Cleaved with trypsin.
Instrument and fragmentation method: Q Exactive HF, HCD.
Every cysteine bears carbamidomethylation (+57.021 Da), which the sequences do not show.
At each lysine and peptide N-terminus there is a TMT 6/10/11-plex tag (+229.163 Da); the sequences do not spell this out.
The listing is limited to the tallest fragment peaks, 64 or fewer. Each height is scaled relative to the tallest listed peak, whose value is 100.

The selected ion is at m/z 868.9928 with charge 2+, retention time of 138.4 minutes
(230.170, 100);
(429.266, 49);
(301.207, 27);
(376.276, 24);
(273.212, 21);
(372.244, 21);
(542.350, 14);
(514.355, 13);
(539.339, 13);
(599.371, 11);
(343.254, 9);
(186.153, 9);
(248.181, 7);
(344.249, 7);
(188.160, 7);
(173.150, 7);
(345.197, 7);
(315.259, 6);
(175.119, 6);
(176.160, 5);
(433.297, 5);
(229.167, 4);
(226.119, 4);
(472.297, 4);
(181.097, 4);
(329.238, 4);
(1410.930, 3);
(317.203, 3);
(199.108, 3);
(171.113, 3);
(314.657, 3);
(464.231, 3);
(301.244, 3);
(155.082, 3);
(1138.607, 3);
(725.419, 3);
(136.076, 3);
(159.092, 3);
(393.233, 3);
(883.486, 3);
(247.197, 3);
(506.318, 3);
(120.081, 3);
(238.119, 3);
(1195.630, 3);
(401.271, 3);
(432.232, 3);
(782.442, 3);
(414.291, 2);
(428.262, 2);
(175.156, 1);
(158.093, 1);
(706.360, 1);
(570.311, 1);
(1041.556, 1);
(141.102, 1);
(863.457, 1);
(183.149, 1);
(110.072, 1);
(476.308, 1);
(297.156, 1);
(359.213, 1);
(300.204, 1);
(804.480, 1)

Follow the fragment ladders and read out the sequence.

Converting the precursor at m/z 868.9928 (2+) to neutral mass gives 1735.971 Da.

With water plus a proton (19.018) as the starting point, the y ladder from the C-terminus reads:
y1 376.276: +357.258 = K(+229.16)
y2 539.339: +163.063 = Y
y3 725.419: +186.080 = W
y4 782.442: +57.023 = G
y5 883.486: +101.044 = T
y7 1041.556: +158.070 = a gap that may be A + S, or G + T (this step gives no order)
y8 1138.607: +97.051 = P
y9 1195.630: +57.023 = G
Gap between the last y ion and the whole peptide (MH+): 541.35 = a mass that would fit R + R, after taking off the terminal +229.16

b-ion series, N-terminus onward, starting at 1.007 (a proton):
b1 301.207: +300.200 = A with the terminal +229.16
b2 372.244: +71.037 = A
b3 429.266: +57.022 = G
b4 542.350: +113.084 = L/I
b5 599.371: +57.021 = G

Sequence with mass gaps: AAGLGP[158.070 Da]TGWYK. Mass does not tell L from I, so L stands for either.

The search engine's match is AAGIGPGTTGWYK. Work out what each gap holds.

- GT: calculated 158.069, observed 158.070
Total: 1735.966 Da calculated, 1735.971 Da from the precursor.

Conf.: 99%
Labelled peaks: 376.28 is y(1) +K, 539.34 is y(2) +Y, 725.42 is y(3) +W, 782.44 is y(4) +G, 883.49 is y(5) +T, 1041.56 is y(7) +GT, 1138.61 is y(8) +P, 1195.63 is y(9) +G, 301.21 is b(1) +A, 372.24 is b(2) +A, 429.27 is b(3) +G, 542.35 is b(4) +I, 599.37 is b(5) +G, 273.21 is a(1), 344.25 is a(2), 401.27 is a(3), 514.36 is a(4), 155.08 is internal-GP, 171.11 is internal-GI, 136.08 is Imm-Y, 159.09 is Imm-W, 230.17 is whole tag